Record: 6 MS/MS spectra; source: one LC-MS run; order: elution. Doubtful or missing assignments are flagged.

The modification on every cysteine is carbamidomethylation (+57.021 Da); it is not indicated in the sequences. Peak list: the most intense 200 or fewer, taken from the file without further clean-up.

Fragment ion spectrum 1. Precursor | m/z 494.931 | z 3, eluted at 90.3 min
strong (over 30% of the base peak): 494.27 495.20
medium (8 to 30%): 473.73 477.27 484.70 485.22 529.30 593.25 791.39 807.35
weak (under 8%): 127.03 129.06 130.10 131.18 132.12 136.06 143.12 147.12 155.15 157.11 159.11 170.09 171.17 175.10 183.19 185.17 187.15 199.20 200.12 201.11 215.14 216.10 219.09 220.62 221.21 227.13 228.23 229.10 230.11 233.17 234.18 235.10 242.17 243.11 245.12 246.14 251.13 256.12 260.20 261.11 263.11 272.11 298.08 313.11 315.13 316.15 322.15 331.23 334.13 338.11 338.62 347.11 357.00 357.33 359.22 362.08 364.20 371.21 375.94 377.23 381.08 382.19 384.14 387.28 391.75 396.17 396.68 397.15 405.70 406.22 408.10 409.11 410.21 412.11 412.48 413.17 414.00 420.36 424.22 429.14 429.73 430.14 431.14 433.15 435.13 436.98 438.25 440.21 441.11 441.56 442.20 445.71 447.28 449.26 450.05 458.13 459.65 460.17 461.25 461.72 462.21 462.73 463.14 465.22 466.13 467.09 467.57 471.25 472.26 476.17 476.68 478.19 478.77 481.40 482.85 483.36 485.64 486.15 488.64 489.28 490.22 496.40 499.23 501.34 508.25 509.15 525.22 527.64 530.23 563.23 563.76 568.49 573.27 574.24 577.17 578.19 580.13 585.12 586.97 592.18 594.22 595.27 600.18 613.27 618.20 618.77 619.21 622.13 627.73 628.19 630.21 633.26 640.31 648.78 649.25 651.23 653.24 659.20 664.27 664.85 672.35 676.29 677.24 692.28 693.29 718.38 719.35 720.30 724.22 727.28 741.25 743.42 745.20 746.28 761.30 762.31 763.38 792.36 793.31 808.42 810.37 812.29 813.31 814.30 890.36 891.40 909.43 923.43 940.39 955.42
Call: WELIQAQELHSK picked at isotope +1 - fair
Marked peaks: 147.12 = y1, 316.15 = b2, 429.14 = b3, 812.29 = y7

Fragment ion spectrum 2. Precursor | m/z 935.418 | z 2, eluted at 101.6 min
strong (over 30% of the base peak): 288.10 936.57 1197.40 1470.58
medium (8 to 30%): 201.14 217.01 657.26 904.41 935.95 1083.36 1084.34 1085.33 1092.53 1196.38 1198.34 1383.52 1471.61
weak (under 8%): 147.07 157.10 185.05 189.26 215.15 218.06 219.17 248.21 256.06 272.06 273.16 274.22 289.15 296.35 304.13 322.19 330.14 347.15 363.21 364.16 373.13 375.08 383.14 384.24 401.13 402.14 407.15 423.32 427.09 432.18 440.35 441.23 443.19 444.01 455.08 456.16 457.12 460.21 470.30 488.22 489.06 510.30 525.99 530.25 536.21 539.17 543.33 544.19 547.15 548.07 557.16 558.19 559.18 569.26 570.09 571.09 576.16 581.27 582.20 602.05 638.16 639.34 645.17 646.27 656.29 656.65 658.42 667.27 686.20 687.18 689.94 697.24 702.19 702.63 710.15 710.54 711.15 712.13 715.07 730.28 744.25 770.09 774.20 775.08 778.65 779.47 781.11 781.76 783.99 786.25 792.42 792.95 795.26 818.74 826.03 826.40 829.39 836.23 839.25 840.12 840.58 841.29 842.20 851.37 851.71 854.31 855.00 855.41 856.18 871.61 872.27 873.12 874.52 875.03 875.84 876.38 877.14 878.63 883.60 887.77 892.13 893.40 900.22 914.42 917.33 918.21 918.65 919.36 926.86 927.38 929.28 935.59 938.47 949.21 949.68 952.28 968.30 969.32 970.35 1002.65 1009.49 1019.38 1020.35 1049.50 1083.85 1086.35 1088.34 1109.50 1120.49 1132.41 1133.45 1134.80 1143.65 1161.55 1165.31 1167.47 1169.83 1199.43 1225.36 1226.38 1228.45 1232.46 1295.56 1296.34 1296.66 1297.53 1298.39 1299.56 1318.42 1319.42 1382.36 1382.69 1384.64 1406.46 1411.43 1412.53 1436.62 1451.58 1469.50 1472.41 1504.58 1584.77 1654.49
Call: SEALSSVLDQ(deam)EEAM(ox)DTK - good
Chemical formula: C75H124N18O35S | Monoisotopic mass: 1868.8197 Da
Marked peaks: 147.07 = y1, 217.01 = b2, 248.21 = y2, 288.10 = b3, 363.21 = y3, 373.13 = a4, 383.14 = b4-H2O, 401.13 = b4, 460.21 = a5, 488.22 = b5, 510.30 = y4, 547.15 = a6, 557.16 = b6-H2O, 581.27 = y5, 646.27 = a7, 656.29 = b7-H2O, 710.15 = y6, 839.25 = y7, 968.30 = y8, 1083.36 = y9, 1196.38 = y10, 1295.56 = y11, 1451.58 = y13-H2O, 1469.50 = y13

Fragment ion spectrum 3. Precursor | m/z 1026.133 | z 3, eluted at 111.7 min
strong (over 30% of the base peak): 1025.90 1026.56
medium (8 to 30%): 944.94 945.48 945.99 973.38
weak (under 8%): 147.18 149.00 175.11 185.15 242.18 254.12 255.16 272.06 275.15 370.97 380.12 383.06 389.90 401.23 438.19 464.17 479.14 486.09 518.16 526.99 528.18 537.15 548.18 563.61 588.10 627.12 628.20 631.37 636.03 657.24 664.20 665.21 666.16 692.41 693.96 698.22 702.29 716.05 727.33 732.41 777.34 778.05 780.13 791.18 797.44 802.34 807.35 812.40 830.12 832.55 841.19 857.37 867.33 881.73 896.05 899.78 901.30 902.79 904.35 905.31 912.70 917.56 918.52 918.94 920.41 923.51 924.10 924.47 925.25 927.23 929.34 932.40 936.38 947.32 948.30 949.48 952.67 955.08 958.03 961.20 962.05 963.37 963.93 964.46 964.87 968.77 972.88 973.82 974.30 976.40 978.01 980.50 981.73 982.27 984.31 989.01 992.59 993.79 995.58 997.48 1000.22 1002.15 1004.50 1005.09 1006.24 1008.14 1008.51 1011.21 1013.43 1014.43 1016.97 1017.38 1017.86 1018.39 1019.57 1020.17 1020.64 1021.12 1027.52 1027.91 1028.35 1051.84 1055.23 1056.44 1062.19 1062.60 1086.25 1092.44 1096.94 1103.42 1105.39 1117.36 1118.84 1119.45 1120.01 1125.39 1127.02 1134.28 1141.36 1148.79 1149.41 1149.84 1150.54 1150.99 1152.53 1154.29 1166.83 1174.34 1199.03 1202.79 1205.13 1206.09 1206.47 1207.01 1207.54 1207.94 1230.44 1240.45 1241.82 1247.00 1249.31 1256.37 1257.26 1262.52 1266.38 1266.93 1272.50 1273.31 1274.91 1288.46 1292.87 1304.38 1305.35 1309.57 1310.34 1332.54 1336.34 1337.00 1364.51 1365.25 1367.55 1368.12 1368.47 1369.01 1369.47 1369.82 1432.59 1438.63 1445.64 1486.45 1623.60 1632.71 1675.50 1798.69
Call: WGPPQVDGGSPISCYAVEM(ox)TPADKDEPR picked at isotope +1 - good
Chemical formula: C132H199N35O46S2 | Monoisotopic mass: 3074.3750 Da | Protein's organism: Mus musculus
Marked peaks: 175.11 = y1, 254.12 = y2-H2O, 272.06 = y2, 401.23 = y3, 438.19 = b4, 665.21 = b6, 702.29 = y12++, 812.40 = y7-H2O, 927.23 = y8, 944.94 = y26+++, 963.93 = y27+++, 964.46 = b10-NH3, 1028.35 = y9, 1148.79 = y21++, 1206.47 = y22++, 1304.38 = y11, 1305.35 = y11 13C, 1368.47 = y25++, 1438.63 = b14, 1445.64 = y27++

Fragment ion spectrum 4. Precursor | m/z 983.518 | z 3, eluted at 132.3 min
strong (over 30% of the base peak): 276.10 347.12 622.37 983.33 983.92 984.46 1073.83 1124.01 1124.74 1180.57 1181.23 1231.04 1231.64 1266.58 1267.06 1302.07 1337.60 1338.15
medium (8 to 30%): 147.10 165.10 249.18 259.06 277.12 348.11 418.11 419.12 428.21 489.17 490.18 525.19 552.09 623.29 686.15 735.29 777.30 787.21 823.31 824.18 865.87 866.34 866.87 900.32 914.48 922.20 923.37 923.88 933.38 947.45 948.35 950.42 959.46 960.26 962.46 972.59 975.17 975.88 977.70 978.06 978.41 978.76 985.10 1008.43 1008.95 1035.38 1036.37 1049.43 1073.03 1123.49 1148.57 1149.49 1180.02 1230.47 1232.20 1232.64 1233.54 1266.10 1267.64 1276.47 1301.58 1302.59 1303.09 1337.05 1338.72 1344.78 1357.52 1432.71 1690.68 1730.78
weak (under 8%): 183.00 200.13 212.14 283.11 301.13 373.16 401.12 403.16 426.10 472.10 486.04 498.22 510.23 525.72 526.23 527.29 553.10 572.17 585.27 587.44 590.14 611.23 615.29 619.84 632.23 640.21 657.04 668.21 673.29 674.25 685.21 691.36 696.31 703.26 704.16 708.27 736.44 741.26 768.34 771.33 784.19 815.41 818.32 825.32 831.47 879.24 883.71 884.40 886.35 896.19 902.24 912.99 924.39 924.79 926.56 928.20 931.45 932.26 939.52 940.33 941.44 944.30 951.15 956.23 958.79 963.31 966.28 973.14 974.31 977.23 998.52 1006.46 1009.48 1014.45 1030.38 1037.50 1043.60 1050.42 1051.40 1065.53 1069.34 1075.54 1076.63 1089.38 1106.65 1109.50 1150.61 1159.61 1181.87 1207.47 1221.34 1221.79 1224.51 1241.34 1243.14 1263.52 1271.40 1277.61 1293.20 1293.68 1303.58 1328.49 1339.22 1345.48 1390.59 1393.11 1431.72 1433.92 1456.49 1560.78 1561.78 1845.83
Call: M(ox)QAAATLTEVAN(deam)GIESLGVKPDLPPPPSK - fair
Marked peaks: 147.10 = y1, 259.06 = b2-NH3, 276.10 = b2, 347.12 = b3, 401.12 = b4-NH3, 418.11 = b4, 419.12 = b4 13C, 428.21 = y4, 489.17 = b5, 490.18 = b5 13C, 525.19 = y5, 572.17 = b6-H2O, 590.14 = b6, 622.37 = y6, 623.29 = y6 13C, 703.26 = b7, 865.87 = y17++, 923.37 = y18++, 933.38 = b9, 947.45 = y9, 959.46 = y19++, 1008.43 = y20++, 1014.45 = b10-H2O, 1073.03 = y21++, 1075.54 = y10, 1124.01 = y22++, 1180.57 = y23++, 1231.04 = y24++, 1231.64 = y12, 1266.58 = y25++, 1302.07 = y26++, 1337.60 = y27++, 1344.78 = y13, 1431.72 = y14, 1560.78 = y15

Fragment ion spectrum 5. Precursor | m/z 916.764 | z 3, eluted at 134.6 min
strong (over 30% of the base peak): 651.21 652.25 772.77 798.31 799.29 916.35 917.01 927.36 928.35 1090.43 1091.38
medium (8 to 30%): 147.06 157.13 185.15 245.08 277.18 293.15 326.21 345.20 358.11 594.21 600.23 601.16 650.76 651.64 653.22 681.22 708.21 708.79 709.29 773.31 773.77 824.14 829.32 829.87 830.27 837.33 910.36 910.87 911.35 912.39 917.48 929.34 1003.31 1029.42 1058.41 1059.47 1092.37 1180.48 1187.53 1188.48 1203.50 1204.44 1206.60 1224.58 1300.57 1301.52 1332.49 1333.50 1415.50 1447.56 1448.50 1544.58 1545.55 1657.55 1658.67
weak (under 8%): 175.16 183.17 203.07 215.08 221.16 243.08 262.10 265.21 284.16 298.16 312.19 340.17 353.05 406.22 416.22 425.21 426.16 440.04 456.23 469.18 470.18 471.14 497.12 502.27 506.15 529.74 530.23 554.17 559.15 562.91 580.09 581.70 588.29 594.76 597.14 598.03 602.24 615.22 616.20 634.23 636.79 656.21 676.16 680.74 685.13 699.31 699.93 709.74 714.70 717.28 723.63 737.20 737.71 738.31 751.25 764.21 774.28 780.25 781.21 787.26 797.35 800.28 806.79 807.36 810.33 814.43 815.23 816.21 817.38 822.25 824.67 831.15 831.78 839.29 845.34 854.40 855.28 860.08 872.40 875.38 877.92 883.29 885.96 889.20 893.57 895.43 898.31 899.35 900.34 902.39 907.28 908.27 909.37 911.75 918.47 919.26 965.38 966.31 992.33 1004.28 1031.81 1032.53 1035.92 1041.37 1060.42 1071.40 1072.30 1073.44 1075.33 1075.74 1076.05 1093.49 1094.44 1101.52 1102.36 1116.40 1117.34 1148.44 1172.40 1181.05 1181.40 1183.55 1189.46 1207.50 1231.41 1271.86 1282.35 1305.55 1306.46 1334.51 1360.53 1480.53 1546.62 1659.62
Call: ALCVRPDVM(ox)ELDELYEFPEYSR picked at isotope +1 - firm
Chemical formula: C121H183N29O40S2 | Monoisotopic mass: 2746.2619 Da | Protein's organism: Mus musculus
Marked peaks: 157.13 = a2 or y1-H2O, 185.15 = b2, 245.08 = y2-NH3, 262.10 = y2, 326.21 = y5++, 345.20 = b3, 425.21 = y3, 554.17 = y4, 594.21 = b10++, 600.23 = b5, 601.16 = b5 13C, 650.76 = b11++, 651.21 = y5, 708.21 = b12++, 772.77 = b13++, 798.31 = y6, 799.29 = y6 13C, 829.32 = b14++, 845.34 = y13++, 909.37 = y7-H2O, 910.87 = b15++, 927.36 = y7, 928.35 = y7 13C, 1041.37 = b9-NH3, 1058.41 = b9, 1090.43 = y8, 1091.38 = y8 13C, 1187.53 = b10, 1188.48 = b10 13C, 1203.50 = y9, 1204.44 = y9 13C, 1300.57 = b11, 1332.49 = y10, 1333.50 = y10 13C, 1415.50 = b12, 1447.56 = y11, 1448.50 = y11 13C, 1544.58 = b13, 1545.55 = b13 13C

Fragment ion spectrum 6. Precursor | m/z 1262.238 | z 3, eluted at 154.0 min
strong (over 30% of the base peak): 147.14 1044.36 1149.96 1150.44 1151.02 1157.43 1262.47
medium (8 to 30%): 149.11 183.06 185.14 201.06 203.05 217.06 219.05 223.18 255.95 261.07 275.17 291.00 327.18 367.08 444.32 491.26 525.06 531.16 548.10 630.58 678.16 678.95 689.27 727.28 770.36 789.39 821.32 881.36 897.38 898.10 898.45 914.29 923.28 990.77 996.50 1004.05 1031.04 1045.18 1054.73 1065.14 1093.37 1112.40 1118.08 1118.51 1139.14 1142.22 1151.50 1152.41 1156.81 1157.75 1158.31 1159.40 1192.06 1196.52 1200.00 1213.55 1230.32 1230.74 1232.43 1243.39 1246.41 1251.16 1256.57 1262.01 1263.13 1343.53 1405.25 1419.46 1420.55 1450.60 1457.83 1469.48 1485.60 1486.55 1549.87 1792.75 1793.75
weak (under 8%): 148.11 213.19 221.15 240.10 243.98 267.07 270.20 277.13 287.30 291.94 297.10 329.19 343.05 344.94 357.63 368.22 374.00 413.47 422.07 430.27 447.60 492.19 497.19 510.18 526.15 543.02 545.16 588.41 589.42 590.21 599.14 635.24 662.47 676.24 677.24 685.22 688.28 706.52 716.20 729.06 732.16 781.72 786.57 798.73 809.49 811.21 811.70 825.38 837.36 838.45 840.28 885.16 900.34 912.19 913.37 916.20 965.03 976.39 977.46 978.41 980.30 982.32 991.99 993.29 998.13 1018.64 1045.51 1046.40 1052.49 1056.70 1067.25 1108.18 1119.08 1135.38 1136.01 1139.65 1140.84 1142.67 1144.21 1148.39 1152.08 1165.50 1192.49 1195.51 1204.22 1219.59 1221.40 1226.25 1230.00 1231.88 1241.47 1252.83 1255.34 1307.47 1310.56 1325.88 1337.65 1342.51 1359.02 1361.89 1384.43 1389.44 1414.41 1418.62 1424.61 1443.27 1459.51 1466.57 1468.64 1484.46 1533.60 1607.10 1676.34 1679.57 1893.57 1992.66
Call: DTVNLYTTSGCLCPPLTVNEEYVIM(ox)GYEDEER picked at isotope +1 - good
Chemical formula: C161H247N39O60S3 | Monoisotopic mass: 3782.6638 Da | Protein's organism: Mus musculus
Marked peaks: 217.06 = b2, 430.27 = b4, 548.10 = y4, 689.27 = b6-NH3, 789.39 = b7-H2O, 840.28 = y6, 897.38 = y7, 977.46 = b9-H2O, 978.41 = b9-NH3, 996.50 = y16++, 1044.36 = y8, 1045.18 = y8 13C, 1052.49 = b10, 1118.51 = b20++, 1150.44 = y19++, 1157.43 = y9, 1195.51 = b11-NH3, 1230.32 = y20++, 1256.57 = y10, 1468.64 = b13-NH3, 1485.60 = b13, 1792.75 = b16

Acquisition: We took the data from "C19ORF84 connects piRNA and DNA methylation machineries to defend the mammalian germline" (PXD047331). Species: Mus musculus. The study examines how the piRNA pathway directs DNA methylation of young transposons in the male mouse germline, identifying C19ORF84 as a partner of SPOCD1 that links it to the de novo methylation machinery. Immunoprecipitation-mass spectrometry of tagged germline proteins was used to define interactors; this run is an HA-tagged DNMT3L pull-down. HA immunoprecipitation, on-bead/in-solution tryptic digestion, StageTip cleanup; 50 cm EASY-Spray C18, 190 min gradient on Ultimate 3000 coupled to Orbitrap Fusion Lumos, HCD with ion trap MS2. Peptides were generated by digestion with trypsin. Instrument used: Orbitrap Fusion Lumos. Fragmentation used: HCD. The fragment scans are low resolution (about ±0.5 m/z).